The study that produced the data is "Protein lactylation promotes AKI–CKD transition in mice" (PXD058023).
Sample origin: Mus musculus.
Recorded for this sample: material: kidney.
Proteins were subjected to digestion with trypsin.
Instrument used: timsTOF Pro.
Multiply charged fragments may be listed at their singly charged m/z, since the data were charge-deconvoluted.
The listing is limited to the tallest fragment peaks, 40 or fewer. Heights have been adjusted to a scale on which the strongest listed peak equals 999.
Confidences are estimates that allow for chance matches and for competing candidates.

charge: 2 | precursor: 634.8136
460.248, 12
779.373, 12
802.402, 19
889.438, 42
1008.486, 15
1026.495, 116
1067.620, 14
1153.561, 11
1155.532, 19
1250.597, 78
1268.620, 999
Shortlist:
* IEHSNLDGLDR: 99%
Molecular formula: C52H85N17O20; Theoretical neutral mass: 1267.6157 Da; Matched intensity: 91%; Bonds covered: 5 of 10; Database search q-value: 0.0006; Protein match: Low-density lipoprotein receptor-related protein 2 (Lrp2, A2ARV4); Location: 893-903; Residues whose order the peaks leave open: N5-D7, G8-R11
Ion assignments:
460.248, 12 = y4
779.373, 12 = ?
802.402, 19 = y7
889.438, 42 = y8
1008.486, 15 = y9-H2O
1026.495, 116 = y9
1067.620, 14 = ?
1153.561, 11 = ?
1155.532, 19 = y10
1250.597, 78 = ?
1268.620, 999 = prec